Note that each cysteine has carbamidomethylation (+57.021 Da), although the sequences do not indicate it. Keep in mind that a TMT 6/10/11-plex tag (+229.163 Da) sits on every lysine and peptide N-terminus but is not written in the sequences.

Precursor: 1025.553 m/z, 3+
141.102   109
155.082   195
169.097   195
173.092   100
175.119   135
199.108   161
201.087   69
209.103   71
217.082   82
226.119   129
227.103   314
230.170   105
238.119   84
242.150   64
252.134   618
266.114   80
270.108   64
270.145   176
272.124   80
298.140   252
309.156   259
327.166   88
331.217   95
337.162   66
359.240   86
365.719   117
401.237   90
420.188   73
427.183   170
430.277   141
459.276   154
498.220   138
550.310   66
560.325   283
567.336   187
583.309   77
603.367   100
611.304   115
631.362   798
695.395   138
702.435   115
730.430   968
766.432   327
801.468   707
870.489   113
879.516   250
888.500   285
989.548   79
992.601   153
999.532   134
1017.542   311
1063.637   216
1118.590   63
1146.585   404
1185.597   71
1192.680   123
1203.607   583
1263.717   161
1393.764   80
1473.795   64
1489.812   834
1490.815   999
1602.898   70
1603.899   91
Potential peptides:
  TQTAVASEEGPATLPEAEALLAQHAALR - 99%
Mods: only the fixed ones
Matched intensity: 93%
Organism: Mus musculus
Observed mass: 3073.637 Da
Order not shown by the fragments: P11-T13, P15-E16, A26-L27
Ions assigned: 141.10: internal PA-CO, 155.08: internal GP, 169.10: internal PA, 173.09: internal TA, 175.12: y1, 199.11: internal PE-CO, 201.09: internal EA, 209.10: internal HA, 217.08: internal SE, 226.12: internal GPA, 227.10: internal PE, 230.17: tag ion, 242.15: internal AVA, 252.13: internal PAT-H2O, 270.15: internal PAT, 272.12: internal AEA, 298.14: internal PEA, 327.17: internal GPAT, 331.22: b1, 337.16: internal AQH, 359.24: y3, 427.18: internal PEAE, 430.28: y4, 459.28: b2, 498.22: internal PEAEA, 550.31: y5-NH3, 560.33: b3, 567.34: y5, 603.37: a4, 611.30: internal PEAEAL, 631.36: b4, 695.40: y6, 702.44: a5, 730.43: b5, 766.43: y7, 801.47: b6, 870.49: b7-H2O, 879.52: y8, 888.50: b7, 989.55: a8, 992.60: y9, 999.53: b8-H2O, 1017.54: b8, 1063.64: y10, 1118.59: a9, 1146.59: b9, 1185.60: b10-H2O, 1192.68: y11, 1203.61: b10, 1263.72: y12, 1489.81: y14, 1490.82: y14 M+1, 1602.90: y15, 1603.90: y15 M+1

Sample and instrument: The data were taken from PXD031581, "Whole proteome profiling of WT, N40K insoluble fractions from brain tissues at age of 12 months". Organism: Mus musculus. The sample: run type: fraction series; material: hippocampus; time: 12 months of age; extract: RIPA-insoluble fraction (8 M urea, 2% SDS); tmt mix: wild type and N40K transgenic; fraction: 35. Protein digestion was performed with trypsin. These are HCD spectra acquired on Q Exactive HF.